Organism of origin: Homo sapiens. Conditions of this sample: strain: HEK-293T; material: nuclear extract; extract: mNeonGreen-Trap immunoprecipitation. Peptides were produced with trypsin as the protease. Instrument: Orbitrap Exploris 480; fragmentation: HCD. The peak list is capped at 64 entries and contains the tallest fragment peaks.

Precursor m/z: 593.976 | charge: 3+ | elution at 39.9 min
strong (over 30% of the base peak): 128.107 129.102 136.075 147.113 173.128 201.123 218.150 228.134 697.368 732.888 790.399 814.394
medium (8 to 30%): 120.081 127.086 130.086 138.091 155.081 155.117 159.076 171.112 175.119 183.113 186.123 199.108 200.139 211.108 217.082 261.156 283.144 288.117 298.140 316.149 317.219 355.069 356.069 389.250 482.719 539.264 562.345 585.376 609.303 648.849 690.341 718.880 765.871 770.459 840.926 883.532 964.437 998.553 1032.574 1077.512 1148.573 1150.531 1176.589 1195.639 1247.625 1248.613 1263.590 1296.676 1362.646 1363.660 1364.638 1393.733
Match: VTDAPTYTTRDELVAK
Assignment confidence: almost certain, 99%
From protein: CDKN2A-interacting protein (CDKN2AIP, Q9NXV6)
Protein's organism: Homo sapiens
Annotated peaks:
129.102	y1-H2O
130.086	y1-NH3
136.075	imm. Y
147.113	y1
171.112	int. VA
173.128	a2
183.113	b2-H2O
199.108	int. PT
200.139	y2-H2O
201.123	b2
217.082	int. TD
218.150	y2
288.117	int. TDA
298.140	b3-H2O
316.149	b3
317.219	y3
648.849	y11++
697.368	y12++
732.888	y13++
790.399	y14++
840.926	y15++
1032.574	y9
1195.639	y10
1296.676	y11
1393.733	y12